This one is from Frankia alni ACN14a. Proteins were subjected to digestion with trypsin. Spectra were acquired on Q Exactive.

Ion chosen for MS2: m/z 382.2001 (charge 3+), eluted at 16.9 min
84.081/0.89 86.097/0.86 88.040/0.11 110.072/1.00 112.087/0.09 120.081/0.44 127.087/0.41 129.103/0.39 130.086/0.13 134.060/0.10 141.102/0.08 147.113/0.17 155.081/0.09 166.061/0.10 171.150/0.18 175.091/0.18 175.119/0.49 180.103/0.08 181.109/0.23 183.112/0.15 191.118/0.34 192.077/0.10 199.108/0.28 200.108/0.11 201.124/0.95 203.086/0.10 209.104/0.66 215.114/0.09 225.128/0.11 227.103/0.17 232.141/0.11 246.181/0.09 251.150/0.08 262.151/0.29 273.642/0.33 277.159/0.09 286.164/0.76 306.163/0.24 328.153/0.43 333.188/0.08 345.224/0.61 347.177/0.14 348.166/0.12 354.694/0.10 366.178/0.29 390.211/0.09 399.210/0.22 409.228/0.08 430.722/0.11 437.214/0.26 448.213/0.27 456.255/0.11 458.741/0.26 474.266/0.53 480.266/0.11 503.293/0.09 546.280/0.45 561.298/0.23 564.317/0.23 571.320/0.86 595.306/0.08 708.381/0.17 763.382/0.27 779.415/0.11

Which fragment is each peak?
y1 +R at 175.12 | y2 +G at 232.14 | y3 +L at 345.22 | y4 +E at 474.27 | y5 +P at 571.32 | y5++ at 286.16 | y6 +H at 708.38 | y6++ at 354.69 | y7 +A at 779.42 | y7++ at 390.21 | y8++ +H at 458.74 | y8+++ at 306.16 | b3 +DLH at 366.18 | b4 +A at 437.21 | y2-NH3 at 215.11 | y4-H2O at 456.26 | y5-H2O++ at 277.16 | b3-H2O at 348.17 | a1 at 88.04 | a2 at 201.12 | HA-CO internal at 181.11 | PE-CO internal at 199.11 | HA internal at 209.10 | PE internal at 227.10 | LH internal at 251.15 | immonium L/I at 86.10 | immonium H at 110.07 | immonium R-NH3 at 112.09

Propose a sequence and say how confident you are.
DLHAHPELGR
Confidence: very strong, 99%
Alternatives: none